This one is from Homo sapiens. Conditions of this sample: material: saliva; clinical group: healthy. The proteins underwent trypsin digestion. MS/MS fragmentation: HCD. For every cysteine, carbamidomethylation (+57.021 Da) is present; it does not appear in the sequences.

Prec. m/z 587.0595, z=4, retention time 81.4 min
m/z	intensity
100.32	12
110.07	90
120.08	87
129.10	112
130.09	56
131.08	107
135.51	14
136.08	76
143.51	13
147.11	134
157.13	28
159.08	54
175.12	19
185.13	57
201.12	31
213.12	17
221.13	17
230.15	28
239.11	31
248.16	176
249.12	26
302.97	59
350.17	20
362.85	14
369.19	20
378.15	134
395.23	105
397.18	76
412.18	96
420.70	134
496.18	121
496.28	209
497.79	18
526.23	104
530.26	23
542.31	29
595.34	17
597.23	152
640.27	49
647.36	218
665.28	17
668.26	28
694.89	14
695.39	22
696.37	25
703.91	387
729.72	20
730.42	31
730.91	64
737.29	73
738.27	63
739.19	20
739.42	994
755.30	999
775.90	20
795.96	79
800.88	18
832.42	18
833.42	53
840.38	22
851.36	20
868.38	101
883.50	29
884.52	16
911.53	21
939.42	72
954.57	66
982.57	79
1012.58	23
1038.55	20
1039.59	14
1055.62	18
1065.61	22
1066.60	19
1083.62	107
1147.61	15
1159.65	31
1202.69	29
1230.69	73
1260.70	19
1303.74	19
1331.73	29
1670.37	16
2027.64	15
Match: SATHENDIALVRLENSVTFTK (confidence 99%)
PTMs: none
Precursor error: +2.8 ppm
Share of listed intensity explained: 77%
Backbone bonds with an ion: 15 of 20
Taxon: Homo sapiens
Fragment ions:
| m/z | ion |
|---|---|
| 110.07 | H immonium |
| 120.08 | F immonium |
| 129.10 | y1-H2O |
| 130.09 | y1-NH3 |
| 131.08 | a2 |
| 147.11 | y1 |
| 157.13 | internal-IA-CO |
| 159.08 | b2 |
| 185.13 | internal-IA |
| 201.12 | internal-VT |
| 221.13 | internal-TF-CO |
| 230.15 | y2-H2O |
| 239.11 | internal-TH |
| 248.16 | y2 |
| 249.12 | internal-TF |
| 350.17 | internal-TFT |
| 369.19 | a4 |
| 378.15 | b7++ |
| 395.23 | y3 |
| 397.18 | b4 |
| 496.18 | internal-HEND |
| 496.28 | y4 |
| 526.23 | b5 |
| 595.34 | y5 |
| 640.27 | b6 |
| 647.36 | y11++ |
| 694.89 | y12-H2O++ |
| 695.39 | y12-NH3++ |
| 703.91 | y12++ |
| 729.72 | y19+++ |
| 730.42 | y13-H2O++ |
| 730.91 | y13-NH3++ |
| 737.29 | b7-H2O |
| 738.27 | b7-NH3 |
| 739.42 | y13++ |
| 755.30 | b7 |
| 795.96 | y14++ |
| 832.42 | b15++ |
| 840.38 | a8 |
| 851.36 | b8-NH3 |
| 868.38 | b8 |
| 939.42 | b9 |
| 1038.55 | y9 |